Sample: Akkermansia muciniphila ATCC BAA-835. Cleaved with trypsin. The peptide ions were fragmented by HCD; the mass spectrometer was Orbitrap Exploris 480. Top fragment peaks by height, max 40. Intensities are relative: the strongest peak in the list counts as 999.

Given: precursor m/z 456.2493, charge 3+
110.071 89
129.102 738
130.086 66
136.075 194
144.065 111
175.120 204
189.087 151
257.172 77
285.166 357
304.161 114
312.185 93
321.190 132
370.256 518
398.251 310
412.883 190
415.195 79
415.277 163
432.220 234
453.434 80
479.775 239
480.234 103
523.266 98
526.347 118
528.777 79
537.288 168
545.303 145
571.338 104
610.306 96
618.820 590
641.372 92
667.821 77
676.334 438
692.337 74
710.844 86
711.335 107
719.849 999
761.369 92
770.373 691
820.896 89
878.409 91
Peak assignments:
m/z 110.071: imm(H)
m/z 136.075: imm(Y)
m/z 175.120: y1
Leading candidate: AVLRDHSHYLR 0.60